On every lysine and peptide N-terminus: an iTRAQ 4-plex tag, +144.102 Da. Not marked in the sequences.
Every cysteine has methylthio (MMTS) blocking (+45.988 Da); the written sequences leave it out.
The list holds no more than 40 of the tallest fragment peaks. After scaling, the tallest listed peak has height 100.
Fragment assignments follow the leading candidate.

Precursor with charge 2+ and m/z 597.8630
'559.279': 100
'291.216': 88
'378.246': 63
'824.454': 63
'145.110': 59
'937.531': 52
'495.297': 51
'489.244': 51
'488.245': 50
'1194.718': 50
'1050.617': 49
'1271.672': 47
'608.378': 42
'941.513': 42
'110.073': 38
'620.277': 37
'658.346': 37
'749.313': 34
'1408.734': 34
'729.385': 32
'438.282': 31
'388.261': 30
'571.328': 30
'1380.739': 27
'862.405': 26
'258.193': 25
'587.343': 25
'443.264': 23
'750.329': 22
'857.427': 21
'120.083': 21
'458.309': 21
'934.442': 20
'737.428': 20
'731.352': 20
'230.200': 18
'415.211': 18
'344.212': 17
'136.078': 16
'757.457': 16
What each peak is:
291.216  y1+
824.454  y6+
145.110  tag ion
937.531  y7+
495.297  y3+
608.378  y4+
438.282  y2+
258.193  b1+
587.343  b4+
120.083  immonium F
458.309  b3+
737.428  y5+
230.200  a1+
757.457  b6+
Peptide: ILSELGFK [99%]
Modified residues: only the fixed ones
Formula: C51[13C]6H95N11[15N]2O14
Cleavages seen: 7 of 7
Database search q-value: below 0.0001

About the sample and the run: The sample was sourced from Acidithiobacillus ferrooxidans ATCC 53993. Sample details: strain: ATCC 53993; material: cells; itraq mix: control (114), adapted to 100 mM CdSO4 (115), 60 min shock in 75 mM CdSO4 (116). Protein cleavage by trypsin. Spectra were acquired on TripleTOF 5600.